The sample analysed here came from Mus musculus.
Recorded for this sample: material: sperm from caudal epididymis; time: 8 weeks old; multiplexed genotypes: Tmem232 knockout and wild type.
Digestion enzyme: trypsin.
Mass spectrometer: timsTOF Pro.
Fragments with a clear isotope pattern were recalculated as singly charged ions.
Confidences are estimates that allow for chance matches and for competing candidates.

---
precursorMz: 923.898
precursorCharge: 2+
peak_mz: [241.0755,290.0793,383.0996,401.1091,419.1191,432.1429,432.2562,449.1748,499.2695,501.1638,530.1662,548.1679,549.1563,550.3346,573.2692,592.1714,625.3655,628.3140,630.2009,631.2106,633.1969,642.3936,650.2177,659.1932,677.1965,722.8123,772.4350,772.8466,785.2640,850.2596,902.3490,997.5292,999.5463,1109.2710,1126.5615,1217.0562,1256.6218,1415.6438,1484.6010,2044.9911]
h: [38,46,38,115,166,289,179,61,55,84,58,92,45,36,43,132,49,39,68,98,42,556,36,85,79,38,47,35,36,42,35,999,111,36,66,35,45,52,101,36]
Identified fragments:
290.08,int(EC(cam))
401.11,int(EEC(cam)-H2O)
419.12,int(EEC(cam))
432.14,b3
432.26,y4
499.27,y9(2+)
548.17,int(EEC(cam)E)
592.17,b4
625.37,y6-NH3
628.31,y11(2+)
642.39,y6
772.85,y13(2+)
850.26,b6
997.53,y9
1126.56,y10
1415.64,y12
Call: (ac)-MEEC(cam)EEPEEPISLGR (99%)
Calculated mass: 1845.7761 Da; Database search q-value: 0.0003; Observed mass: 1845.781 Da